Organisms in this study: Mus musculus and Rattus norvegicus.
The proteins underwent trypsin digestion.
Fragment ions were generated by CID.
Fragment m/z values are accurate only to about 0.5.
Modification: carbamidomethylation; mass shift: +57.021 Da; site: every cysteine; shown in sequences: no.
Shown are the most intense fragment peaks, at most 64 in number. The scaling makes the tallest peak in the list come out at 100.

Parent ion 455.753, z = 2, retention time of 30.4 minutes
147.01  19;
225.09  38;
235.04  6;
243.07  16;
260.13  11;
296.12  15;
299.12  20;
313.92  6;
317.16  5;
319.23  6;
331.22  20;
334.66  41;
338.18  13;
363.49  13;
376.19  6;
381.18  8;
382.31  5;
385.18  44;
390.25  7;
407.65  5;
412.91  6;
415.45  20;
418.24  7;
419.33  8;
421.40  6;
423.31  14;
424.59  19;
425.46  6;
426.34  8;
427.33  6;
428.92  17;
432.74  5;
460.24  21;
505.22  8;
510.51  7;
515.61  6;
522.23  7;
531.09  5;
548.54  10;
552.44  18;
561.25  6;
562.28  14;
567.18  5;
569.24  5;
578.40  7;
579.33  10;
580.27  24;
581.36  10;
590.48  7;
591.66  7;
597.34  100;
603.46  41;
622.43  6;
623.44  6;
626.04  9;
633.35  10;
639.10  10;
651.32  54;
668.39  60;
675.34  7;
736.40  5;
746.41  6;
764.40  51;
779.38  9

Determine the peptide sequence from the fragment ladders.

A neutral mass of 909.491 Da follows from the precursor at m/z 455.753 with charge 2+.

y ladder (C-terminus first), start = water + proton (19.018):
y1 147.01: +127.99 = K/Q
y2 260.13: +113.12 = L/I
y3 331.22: +71.09 = A
y4 460.24: +129.02 = E
y5 597.34: +137.10 = H
y6 668.39: +71.05 = A
Delta (MH+ - last y): 242.11 = tentatively E + L/I, or K/Q + N, order unknown

b-ion series, N-terminus onward, starting at 1.007 (a proton):
b2 243.07: +242.06 = tentatively E + L/I, or K/Q + N, order unknown
b(n) 580.27: +337.20 = a gap of unknown composition
b(n) 651.32: +71.05 = A
b(n) 764.40: +113.08 = L/I
Interval from the last b ion to the full peptide (MH+ less H2O): 128.09 = K/Q

The steps fix <242.06>AHEAL(K/Q), where a mass stands for residues that they leave open. L is written for L/I.

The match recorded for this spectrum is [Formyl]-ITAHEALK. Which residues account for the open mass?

Gap 242.06 -> [Formyl]-IT (242.127)
Its calculated mass is 909.492 Da, and the precursor gives 909.491.

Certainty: 0.90
Ion assignments:
| m/z | ion |
|---|---|
| 147.01 | y1 |
| 225.09 | b2-H2O |
| 243.07 | b2 |
| 260.13 | y2 |
| 296.12 | b3-H2O |
| 299.12 | y5(2+) |
| 331.22 | y3 |
| 334.66 | y6(2+) |
| 385.18 | y7(2+) |
| 460.24 | y4 |
| 562.28 | b5-H2O |
| 579.33 | y5-H2O |
| 580.27 | b5 |
| 581.36 | b5 iso1 |
| 597.34 | y5 |
| 633.35 | b6-H2O |
| 651.32 | b6 |
| 668.39 | y6 |
| 736.40 | a7 |
| 746.41 | b7-H2O |
| 764.40 | b7 |